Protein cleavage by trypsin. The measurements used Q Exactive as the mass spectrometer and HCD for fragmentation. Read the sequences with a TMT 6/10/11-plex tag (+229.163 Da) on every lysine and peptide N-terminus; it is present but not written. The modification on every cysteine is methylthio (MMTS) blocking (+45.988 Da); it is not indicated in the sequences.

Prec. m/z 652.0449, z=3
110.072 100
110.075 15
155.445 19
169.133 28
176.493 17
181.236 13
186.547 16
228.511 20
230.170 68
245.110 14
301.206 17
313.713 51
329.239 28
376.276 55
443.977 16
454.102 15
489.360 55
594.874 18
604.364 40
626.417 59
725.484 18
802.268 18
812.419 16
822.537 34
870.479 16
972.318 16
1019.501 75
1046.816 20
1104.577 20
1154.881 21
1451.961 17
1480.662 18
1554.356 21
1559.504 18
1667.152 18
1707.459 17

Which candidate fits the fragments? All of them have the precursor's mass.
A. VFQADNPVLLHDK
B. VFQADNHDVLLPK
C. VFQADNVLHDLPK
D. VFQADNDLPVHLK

Select D (VFQADNDLPVHLK). In terms of matched b and y ions, the counts are 3 for A, 3 for B, 3 for C and 9 for D.

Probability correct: 0.99
Fragment ions: 110.072 = H immonium, 1019.501 = b7, 230.170 = cleaved tag, 626.417 = y3, 376.276 = y1, 489.360 = y2, 313.713 = y3 2+, 604.364 = b3, 822.537 = y5, 329.239 = b1, 725.484 = y4